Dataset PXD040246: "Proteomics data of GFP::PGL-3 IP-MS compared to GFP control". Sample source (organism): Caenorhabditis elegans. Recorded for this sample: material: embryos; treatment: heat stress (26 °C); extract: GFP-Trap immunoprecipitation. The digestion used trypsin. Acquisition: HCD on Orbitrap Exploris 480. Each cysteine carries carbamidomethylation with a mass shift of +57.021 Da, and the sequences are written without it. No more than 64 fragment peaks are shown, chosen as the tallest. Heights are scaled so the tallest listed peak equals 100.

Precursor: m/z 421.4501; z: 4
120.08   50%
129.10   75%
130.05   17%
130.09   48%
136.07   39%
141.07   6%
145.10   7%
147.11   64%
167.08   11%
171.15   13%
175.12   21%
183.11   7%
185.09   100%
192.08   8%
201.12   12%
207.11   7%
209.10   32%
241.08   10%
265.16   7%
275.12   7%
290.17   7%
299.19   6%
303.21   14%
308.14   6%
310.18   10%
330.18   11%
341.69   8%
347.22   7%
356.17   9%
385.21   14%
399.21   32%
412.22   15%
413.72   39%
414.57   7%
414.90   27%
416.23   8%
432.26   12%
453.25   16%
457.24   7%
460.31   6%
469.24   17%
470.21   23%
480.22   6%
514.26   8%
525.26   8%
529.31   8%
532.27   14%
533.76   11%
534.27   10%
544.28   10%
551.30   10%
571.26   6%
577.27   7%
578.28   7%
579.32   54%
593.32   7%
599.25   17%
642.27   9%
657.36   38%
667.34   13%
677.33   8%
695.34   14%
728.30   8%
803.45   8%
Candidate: AHFGGEEEGGDHLSIK (almost certain)
Formula: C72H107N21O26
Monoisotopic mass: 1681.7696 Da
Error: +1.0 ppm
Bonds covered: 11 of 15
Protein match: K Homology domain-containing protein (nova-1, A0A4V0ILI5)
Location: 34-49
Measured neutral mass: 1681.771 Da
Residues whose order the peaks leave open: A1-H2, G10-D11, S14-I15
Peak labels: imm(F) at 120.08, y1-H2O at 129.10, y1-NH3 at 130.09, y1 at 147.11, b2 at 209.10, y5 2+ at 299.19, y3 at 347.22, b3 at 356.17, y7 2+ at 385.21, y8 2+ at 413.72, y4 at 460.31, y9-H2O 2+ at 469.24, b5 at 470.21, y10-H2O 2+ at 533.76, a6 at 571.26, b6 at 599.25, b7 at 728.30